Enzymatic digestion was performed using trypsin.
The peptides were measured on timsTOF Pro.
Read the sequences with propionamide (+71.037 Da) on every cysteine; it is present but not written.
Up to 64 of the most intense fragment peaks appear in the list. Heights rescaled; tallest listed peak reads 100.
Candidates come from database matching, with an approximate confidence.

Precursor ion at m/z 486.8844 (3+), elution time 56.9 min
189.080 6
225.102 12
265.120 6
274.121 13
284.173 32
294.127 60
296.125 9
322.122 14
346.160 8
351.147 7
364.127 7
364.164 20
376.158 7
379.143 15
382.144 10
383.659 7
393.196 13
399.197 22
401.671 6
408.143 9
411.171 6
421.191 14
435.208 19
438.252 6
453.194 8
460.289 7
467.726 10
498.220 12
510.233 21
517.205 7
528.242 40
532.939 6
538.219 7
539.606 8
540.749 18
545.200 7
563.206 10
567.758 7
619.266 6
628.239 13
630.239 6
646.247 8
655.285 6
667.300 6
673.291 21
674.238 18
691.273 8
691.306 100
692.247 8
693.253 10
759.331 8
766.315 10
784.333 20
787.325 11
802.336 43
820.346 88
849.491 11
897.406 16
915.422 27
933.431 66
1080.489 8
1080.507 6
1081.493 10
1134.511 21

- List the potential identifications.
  {"GFCFLEYEDHK": "99%"}

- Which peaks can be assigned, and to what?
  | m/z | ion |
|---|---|
| 284.173 | y2+ |
| 399.197 | y3+ |
| 528.242 | y4+ |
| 691.306 | y5+ |
| 346.160 | y5++ |
| 820.346 | y6+ |
| 933.431 | y7+ |
| 1080.507 | y8+ |
| 540.749 | y8++ |
| 379.143 | b3+ |
| 510.233 | y4-H2O+ |
| 673.291 | y5-H2O+ |
| 802.336 | y6-H2O+ |
| 401.671 | y6-H2O++ |
| 915.422 | y7-H2O+ |
| 619.266 | y9-NH3++ |
| 351.147 | a3+ |
| 294.127 | internal FC-CO |
| 322.122 | internal FC |
| 408.143 | internal YED |
| 435.208 | internal CFL |
| 545.200 | internal YEDH |

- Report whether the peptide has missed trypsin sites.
  No.

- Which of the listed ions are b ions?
  b3.